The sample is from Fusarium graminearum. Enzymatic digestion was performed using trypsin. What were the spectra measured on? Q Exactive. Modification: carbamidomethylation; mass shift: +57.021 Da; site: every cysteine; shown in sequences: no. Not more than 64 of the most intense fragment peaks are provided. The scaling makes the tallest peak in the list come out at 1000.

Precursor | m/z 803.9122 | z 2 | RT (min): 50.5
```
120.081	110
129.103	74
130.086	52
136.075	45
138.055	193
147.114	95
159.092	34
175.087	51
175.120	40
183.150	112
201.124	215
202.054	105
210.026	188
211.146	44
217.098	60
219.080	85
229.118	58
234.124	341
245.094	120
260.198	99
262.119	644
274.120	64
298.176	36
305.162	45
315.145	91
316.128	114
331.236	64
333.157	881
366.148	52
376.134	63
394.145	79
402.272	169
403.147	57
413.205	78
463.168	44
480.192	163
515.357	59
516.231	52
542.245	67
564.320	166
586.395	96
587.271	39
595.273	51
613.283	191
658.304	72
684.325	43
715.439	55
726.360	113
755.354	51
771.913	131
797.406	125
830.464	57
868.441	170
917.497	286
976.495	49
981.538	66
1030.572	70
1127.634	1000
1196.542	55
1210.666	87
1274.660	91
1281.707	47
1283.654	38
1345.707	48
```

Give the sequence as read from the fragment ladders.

The neutral mass of the precursor (m/z 803.9122, 2+) is 1605.810 Da.

With water plus a proton (19.018) as the starting point, the y ladder from the C-terminus reads:
y1 147.114: +128.096 = K
y2 260.198: +113.084 = L/I
y3 331.236: +71.038 = A
y4 402.272: +71.036 = A
y5 515.357: +113.085 = L/I
y6 586.395: +71.038 = A
y7 715.439: +129.044 = E
y8 830.464: +115.025 = D
y9 917.497: +87.033 = S
y10 1030.572: +113.075 = L/I
y11 1127.634: +97.062 = P
y12 1274.660: +147.026 = M(+15.99)
y13 1345.707: +71.047 = A
From: last y ion; to: whole peptide (MH+); difference: 261.11 = a gap that may be F + N (this step gives no order)

The b-ion series, read from the N-terminus, with a start of 1.007 (one proton):
b2 262.119: +261.112 = a gap that may be F + N (this step gives no order)
b3 333.157: +71.038 = A
b4 480.192: +147.035 = M(+15.99)

Putting the steps together: <261.112>AM(ox)PLSDEALAALK. This is not a full sequence. Any L could be I.

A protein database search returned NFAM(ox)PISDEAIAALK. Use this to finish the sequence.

NF weighs 261.111, for the gap of 261.112.
Whole peptide: calculated 1605.807 Da, measured 1605.810.

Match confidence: high
Ion assignments: 1127.634 -> y11 | 333.157 -> b3 | 262.119 -> b2 | 234.124 -> a2 | 917.497 -> y9 | 201.124 -> internal IS | 613.283 -> internal PISDEA | 402.272 -> y4 | 564.320 -> y11^2 | 480.192 -> b4 | 771.913 -> precursor-CH4SO^2 | 245.094 -> b2-NH3 | 316.128 -> b3-NH3 | 183.150 -> internal PI-CO | 120.081 -> F immonium | 260.198 -> y2 | 586.395 -> y6 | 147.114 -> y1 | 1274.660 -> y12 | 315.145 -> b3-H2O | 1210.666 -> y12-CH4SO | 219.080 -> internal AM(ox) | 413.205 -> internal PISD | 129.103 -> y1-H2O | 1030.572 -> y10 | 542.245 -> internal PISDE | 331.236 -> y3 | 515.357 -> y5 | 830.464 -> y8 | 403.147 -> internal SDEA | 715.439 -> y7 | 130.086 -> y1-NH3 | 366.148 -> internal FAM(ox) | 1345.707 -> y13 | 1281.707 -> y13-CH4SO | 305.162 -> a3 | 463.168 -> b4-NH3 | 211.146 -> internal PI | 298.176 -> internal PIS